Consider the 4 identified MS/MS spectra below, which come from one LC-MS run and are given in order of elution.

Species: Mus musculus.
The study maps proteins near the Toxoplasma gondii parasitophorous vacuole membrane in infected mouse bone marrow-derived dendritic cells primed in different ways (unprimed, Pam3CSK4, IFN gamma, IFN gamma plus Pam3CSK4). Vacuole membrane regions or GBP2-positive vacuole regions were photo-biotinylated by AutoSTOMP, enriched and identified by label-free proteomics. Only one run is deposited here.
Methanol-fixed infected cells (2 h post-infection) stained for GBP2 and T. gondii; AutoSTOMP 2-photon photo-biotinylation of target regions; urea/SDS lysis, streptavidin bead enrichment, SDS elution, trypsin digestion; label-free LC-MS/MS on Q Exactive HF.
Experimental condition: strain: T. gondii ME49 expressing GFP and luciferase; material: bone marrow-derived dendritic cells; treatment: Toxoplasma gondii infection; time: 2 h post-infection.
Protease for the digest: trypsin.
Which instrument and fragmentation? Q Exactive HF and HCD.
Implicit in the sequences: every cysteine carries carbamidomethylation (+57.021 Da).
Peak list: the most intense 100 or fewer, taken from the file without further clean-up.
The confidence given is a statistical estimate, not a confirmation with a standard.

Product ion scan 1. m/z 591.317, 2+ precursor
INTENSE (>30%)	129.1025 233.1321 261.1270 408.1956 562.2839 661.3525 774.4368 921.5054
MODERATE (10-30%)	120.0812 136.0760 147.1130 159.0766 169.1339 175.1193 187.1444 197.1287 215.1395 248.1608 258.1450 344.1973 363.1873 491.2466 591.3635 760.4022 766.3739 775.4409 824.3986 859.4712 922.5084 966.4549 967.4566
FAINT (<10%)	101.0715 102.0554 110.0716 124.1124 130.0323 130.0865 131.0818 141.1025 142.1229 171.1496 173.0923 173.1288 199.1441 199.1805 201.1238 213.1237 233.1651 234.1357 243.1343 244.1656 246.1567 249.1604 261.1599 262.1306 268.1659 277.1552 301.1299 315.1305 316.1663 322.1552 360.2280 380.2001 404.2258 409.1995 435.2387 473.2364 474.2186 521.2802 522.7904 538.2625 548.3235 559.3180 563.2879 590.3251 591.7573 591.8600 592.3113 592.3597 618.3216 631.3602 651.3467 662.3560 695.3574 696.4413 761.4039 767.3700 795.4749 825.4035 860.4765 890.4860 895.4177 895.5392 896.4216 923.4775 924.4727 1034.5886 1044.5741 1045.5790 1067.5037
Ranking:
* M(ox)LFLVAQDTK (confidence 0.99)
What each peak is:
233.13 a2
921.51 y8
261.13 b2
408.20 b3
562.28 y5
774.44 y7
661.35 y6
129.10 y1-H2O
120.08 F immonium
248.16 y2
922.51 y8 isotope
197.13 b2-CH4SO
147.11 y1
775.44 y7 isotope
363.19 y3
344.20 b3-CH4SO
491.25 y4
261.16 internal LF
563.29 y5 isotope
662.36 y6 isotope
234.14 a2 isotope
409.20 b3 isotope
559.32 precursor-CH4SO++
130.09 y1-NH3
1034.59 y9
233.17 internal LF-CO
360.23 internal FLV
474.22 y4-NH3
315.13 internal AQD
262.13 b2 isotope
521.28 b4
380.20 a3
101.07 Q immonium
473.24 y4-H2O

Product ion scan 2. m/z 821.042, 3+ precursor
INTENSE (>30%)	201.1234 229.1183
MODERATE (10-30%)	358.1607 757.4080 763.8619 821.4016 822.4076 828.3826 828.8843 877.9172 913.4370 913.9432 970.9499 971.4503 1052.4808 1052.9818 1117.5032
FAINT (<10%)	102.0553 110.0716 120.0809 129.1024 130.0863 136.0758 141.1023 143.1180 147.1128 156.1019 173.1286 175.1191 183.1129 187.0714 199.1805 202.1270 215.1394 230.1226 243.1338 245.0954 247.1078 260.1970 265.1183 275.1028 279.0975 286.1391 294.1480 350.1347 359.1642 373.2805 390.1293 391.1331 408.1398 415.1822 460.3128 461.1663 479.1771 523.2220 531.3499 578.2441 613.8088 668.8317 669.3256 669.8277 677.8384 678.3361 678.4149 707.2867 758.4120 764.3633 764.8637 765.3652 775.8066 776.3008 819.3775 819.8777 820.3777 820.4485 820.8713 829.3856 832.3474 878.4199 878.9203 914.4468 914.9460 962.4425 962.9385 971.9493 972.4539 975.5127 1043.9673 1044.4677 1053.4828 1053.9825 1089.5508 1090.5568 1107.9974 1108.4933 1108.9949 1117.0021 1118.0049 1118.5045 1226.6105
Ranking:
* DIEYDAVEGDQHNCHFASILK (confidence 0.99)
What each peak is:
201.12 a2
229.12 b2
358.16 b3
971.45 y17++ isotope
1052.98 y18++ isotope
970.95 y17++
1052.48 y18++
828.38 y14++
763.86 y13++
828.88 y14++ isotope
913.44 y16++
877.92 y15++
913.94 y16++ isotope
1117.50 y19++ isotope
764.36 y13++ isotope
878.42 y15++ isotope
1117.00 y19++
390.13 internal EYD-H2O
202.13 a2 isotope
1053.48 y18++ 2nd isotope
260.20 y2
147.11 y1
129.10 y1-H2O
971.95 y17++ 2nd isotope
136.08 Y immonium
1118.00 y19++ 2nd isotope
460.31 y4
829.39 y14++ 2nd isotope
819.38 y14-H2O++
914.45 y16++ 2nd isotope
531.35 y5
669.33 y11-NH3++
878.92 y15++ 2nd isotope
350.13 internal YDA
764.86 y13++ 2nd isotope
819.88 y14-H2O++ isotope
408.14 internal EYD
1108.49 y19-H2O++ isotope
1089.55 y9
102.06 E immonium
669.83 y11-NH3++ isotope
678.41 y6
110.07 H immonium
230.12 b2 isotope
1108.00 y19-H2O++
1053.98 y18++ 3rd isotope
1226.61 y10
130.09 y1-NH3
1108.99 y19-H2O++ 2nd isotope
359.16 b3 isotope
972.45 y17++ 3rd isotope
1118.50 y19++ 3rd isotope
1090.56 y9 isotope
479.18 internal EYDA
1043.97 y18-NH3++
415.18 internal DAVE
668.83 y11-H2O++
707.29 b6
120.08 F immonium
243.13 internal IE
677.84 y11++
279.10 internal YD
962.44 y17-NH3++
613.81 y10++
373.28 y3
286.14 internal DAV
914.95 y16++ 3rd isotope
975.51 y8
820.38 y14-H2O++ 2nd isotope
962.94 y17-NH3++ isotope
678.34 y11++ isotope
215.14 internal IE-CO
1044.47 y18-NH3++ isotope
187.07 internal DA
391.13 internal EYD-H2O isotope
765.37 y13++ 3rd isotope

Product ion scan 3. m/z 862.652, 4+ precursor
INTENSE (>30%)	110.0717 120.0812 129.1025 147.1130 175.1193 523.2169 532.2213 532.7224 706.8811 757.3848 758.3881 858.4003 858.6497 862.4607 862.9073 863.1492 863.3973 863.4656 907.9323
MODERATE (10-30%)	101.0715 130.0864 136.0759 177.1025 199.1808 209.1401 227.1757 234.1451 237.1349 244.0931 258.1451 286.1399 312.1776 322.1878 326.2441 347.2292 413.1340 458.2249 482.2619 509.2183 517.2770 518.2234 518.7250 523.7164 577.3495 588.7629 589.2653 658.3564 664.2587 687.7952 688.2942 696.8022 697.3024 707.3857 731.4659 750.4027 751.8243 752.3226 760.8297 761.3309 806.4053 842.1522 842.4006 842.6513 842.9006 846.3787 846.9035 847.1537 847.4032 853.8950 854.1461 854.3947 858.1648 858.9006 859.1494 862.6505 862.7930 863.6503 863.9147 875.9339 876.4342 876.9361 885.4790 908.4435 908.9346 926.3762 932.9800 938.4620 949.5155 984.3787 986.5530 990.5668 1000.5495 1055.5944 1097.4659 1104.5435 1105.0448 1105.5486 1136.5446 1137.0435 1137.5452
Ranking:
* EGSSHNWQHITDQIGM(ox)FCFTGLKPEQVER (confidence 0.99)
What each peak is:
757.38 y6
175.12 y1
532.22 b9++
110.07 H immonium
120.08 F immonium
858.65 precursor-NH3++++ isotope
858.40 precursor-NH3++++
758.39 y6 isotope
862.91 precursor++++ isotope
907.93 y15++
532.72 b9++ isotope
523.22 b9-H2O++
858.90 precursor-NH3++++ 2nd isotope
876.43 y15-CH4SO++ isotope
1137.04 y19++ isotope
760.83 b13++
875.93 y15-CH4SO++
1136.54 y19++
1137.55 y19++ 2nd isotope
761.33 b13++ isotope
588.76 b10++
1105.04 y19-CH4SO++ isotope
101.07 Q immonium
926.38 b8
885.48 y7
696.80 b12++
523.72 b9-H2O++ isotope
751.82 b13-H2O++
752.32 b13-H2O++ isotope
862.65 precursor++++
859.15 precursor-NH3++++ 3rd isotope
458.22 internal ITDQ
589.27 b10++ isotope
687.80 b12-H2O++
876.94 y15-CH4SO++ 2nd isotope
1104.54 y19-CH4SO++
697.30 b12++ isotope
1055.59 y9
688.29 b12-H2O++ isotope
1105.55 y19-CH4SO++ 2nd isotope

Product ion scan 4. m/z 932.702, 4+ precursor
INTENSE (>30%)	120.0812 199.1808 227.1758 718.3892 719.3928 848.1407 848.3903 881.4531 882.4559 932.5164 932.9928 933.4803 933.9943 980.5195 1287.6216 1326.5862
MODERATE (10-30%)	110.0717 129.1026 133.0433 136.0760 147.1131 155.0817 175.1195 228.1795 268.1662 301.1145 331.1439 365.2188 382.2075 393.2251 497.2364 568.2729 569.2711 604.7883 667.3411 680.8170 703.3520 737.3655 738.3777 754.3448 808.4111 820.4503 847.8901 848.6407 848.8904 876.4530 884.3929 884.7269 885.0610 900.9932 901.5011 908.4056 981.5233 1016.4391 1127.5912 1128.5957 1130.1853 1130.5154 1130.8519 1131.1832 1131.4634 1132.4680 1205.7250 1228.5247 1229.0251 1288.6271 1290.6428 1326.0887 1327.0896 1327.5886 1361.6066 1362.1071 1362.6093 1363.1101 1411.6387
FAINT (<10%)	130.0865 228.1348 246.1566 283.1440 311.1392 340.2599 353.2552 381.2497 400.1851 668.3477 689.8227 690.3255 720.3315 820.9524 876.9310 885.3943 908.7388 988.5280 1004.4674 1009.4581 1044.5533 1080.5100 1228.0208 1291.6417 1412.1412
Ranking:
* ILIPGINDAVAPVTDEEHALYDHIDFDMEEFAK (confidence 0.90)
What each peak is:
227.18 b2
199.18 a2
848.39 y30++++ 2nd isotope
120.08 F immonium
1326.59 y22++ isotope
848.14 y30++++ isotope
1327.09 y22++ 2nd isotope
1362.11 y23++ isotope
1130.52 y30+++ isotope
884.73 y22+++ isotope
1326.09 y22++
497.24 internal PGIND
847.89 y30++++
268.17 internal IPG
848.64 y30++++ 3rd isotope
1290.64 b24-NH3++
1131.46 y9
1130.85 y30+++ 2nd isotope
885.06 y22+++ 2nd isotope
1361.61 y23++
147.11 y1
136.08 Y immonium
1362.61 y23++ 2nd isotope
110.07 H immonium
1327.59 y22++ 3rd isotope
884.39 y22+++
1228.52 y20++ isotope
382.21 internal PGIN
129.10 y1-H2O
228.18 b2 isotope
301.11 internal NDA
1131.18 y30+++ 3rd isotope
1130.19 y30+++
1363.11 y23++ 3rd isotope
568.27 internal PGINDA
754.34 y6
1132.47 y9 isotope
365.22 y3
1016.44 y8
1229.03 y20++ 2nd isotope
400.19 internal GIND
885.39 y22+++ 3rd isotope
1228.02 y20++
130.09 y1-NH3
340.26 b3
381.25 internal LIPG
Likely also present: YFAGNLASGGAAGATSLCFVYPLDFAR [z=3] - y1 175.12, y2 246.16, b2 311.14, y3 393.23, y6 718.39, b7 737.37, y7 881.45, y8 980.52, b12 1080.51, y9 1127.59, y10 1287.62